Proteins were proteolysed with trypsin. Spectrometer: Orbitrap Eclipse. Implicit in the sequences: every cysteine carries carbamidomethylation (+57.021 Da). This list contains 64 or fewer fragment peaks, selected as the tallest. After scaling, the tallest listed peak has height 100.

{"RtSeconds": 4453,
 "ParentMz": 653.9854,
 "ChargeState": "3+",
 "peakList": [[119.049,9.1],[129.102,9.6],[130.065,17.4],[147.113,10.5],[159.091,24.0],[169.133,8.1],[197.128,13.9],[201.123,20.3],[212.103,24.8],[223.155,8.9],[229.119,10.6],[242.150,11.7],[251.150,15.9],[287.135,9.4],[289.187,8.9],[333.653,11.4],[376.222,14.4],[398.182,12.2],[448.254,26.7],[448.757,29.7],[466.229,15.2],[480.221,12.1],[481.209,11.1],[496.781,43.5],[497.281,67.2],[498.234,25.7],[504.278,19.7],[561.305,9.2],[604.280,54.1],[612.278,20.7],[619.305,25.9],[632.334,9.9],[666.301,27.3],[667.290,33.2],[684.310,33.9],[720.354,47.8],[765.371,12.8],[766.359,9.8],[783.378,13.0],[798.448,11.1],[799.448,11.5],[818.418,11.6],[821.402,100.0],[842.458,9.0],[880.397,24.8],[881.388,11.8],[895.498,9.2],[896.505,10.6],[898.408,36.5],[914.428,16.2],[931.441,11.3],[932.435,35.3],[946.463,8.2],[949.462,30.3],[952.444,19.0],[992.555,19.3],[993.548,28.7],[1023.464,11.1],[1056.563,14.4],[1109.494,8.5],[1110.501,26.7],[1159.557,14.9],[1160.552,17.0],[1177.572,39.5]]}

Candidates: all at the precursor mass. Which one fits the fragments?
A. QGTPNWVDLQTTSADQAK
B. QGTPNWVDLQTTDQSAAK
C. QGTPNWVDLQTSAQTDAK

B = QGTPNWVDLQTTDQSAAK.

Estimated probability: 99%
Peak identities:
- y1-H2O, 129.102
- y1, 147.113
- imm(W), 159.091
- y2-NH3, 201.123
- internal PN, 212.103
- internal DL, 229.119
- internal LQ, 242.150
- b3, 287.135
- y3, 289.187
- y4, 376.222
- internal PNW, 398.182
- y9-H2O++, 466.229
- b5-H2O, 480.221
- b5-NH3, 481.209
- b5, 498.234
- y5, 504.278
- internal PNWVD, 612.278
- y6, 619.305
- b6-H2O, 666.301
- b6-NH3, 667.290
- b6, 684.310
- y7, 720.354
- b7-H2O, 765.371
- b7-NH3, 766.359
- b7, 783.378
- y8, 821.402
- b8-H2O, 880.397
- b8-NH3, 881.388
- b8, 898.408
- y9-H2O, 931.441
- y9-NH3, 932.435
- y9, 949.462
- y11-H2O, 1159.557
- y11-NH3, 1160.552
- y11, 1177.572